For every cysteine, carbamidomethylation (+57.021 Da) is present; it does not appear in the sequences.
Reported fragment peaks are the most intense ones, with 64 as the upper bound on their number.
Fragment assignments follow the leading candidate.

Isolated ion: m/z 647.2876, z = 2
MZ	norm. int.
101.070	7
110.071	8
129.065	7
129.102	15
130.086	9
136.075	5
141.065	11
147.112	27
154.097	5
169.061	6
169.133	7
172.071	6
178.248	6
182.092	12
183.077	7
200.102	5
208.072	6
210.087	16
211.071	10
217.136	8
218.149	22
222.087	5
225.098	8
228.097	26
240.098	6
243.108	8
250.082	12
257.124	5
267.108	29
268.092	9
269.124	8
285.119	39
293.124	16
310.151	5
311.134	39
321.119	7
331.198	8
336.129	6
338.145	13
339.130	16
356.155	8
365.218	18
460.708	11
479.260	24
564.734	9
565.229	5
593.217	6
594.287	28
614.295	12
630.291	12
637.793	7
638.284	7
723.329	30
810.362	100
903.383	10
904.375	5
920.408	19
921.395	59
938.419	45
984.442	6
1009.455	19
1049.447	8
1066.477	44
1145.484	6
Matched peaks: no assignments
Hits: unidentified
Observed mass: 1292.561 Da

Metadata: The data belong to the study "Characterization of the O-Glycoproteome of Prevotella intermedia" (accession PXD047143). Source species: Prevotella intermedia ATCC 25611 = DSM 20706. Prevotella intermedia was fractionated into membrane, soluble, detergent-extracted inner membrane and outer membrane vesicle samples to characterise its O-glycoproteome. Some membrane and vesicle samples were partially deglycosylated with trifluoromethanesulfonic acid. Proteins were separated by SDS-PAGE into 12 gel segments, digested and analysed by LC-MS/MS. Sample details: strain: ATCC 25611. Proteolytic enzyme: trypsin. For these measurements the instrument was Orbitrap Fusion Lumos.